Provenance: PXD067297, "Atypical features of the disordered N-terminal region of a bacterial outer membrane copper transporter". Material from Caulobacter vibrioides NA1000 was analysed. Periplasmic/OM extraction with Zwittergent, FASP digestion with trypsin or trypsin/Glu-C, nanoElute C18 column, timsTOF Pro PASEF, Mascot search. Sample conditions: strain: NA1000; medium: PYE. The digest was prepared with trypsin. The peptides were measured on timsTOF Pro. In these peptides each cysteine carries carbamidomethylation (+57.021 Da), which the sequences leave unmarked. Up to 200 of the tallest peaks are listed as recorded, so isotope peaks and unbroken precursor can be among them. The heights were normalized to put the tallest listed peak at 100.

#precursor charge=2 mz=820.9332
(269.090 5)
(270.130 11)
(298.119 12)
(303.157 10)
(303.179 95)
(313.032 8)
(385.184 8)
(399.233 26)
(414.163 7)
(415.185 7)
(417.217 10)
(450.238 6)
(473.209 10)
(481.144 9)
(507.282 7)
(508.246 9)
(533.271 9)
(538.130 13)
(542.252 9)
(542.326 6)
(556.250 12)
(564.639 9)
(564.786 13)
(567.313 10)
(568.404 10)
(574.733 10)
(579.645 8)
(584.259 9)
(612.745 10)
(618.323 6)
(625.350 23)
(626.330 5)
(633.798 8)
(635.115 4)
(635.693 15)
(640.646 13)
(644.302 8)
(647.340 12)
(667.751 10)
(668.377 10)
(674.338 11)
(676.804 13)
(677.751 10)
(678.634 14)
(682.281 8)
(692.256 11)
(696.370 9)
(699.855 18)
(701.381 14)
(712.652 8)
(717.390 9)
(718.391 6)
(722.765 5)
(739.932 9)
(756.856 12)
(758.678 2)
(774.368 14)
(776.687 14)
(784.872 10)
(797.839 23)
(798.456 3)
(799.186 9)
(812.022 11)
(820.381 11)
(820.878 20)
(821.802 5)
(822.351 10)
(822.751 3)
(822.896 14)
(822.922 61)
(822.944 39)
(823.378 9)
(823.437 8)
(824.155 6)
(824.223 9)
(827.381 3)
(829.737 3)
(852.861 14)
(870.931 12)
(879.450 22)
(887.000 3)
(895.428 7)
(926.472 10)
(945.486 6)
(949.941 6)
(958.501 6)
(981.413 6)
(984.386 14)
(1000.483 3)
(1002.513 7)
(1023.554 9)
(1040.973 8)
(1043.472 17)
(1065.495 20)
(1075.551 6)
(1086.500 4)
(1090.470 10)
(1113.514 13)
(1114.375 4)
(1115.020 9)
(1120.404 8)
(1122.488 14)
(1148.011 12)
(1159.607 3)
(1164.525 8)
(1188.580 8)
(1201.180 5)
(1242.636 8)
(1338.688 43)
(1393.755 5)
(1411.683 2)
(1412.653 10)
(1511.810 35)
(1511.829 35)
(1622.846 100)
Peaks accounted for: y2 = 303.179 | y5 = 618.323 | y6 = 717.390 | y8 = 945.486 | y11 = 1242.636 | y13 = 1511.810 | b3 = 399.233 | b6 = 696.370 | b9 = 1023.554 | b12 = 1338.688 | y10-NH3 2+ = 564.786 | a6 = 668.377 | y6 isotope = 718.391
Sequences that fit: {"ELRPAEVEVISDQR": 0.90}
Mods: none | Elemental formula: C69H117N21O25 | Monoisotopic mass: 1639.8529 Da | Error: -0.7 ppm | Cleavages seen: 6 of 13 | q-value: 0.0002 | From protein: Dual-specificity RNA pseudouridine synthase RluF (CCNA_00898, A0A0H3C4W2) | Position in protein: 183-196 | Measured neutral mass: 1639.852 Da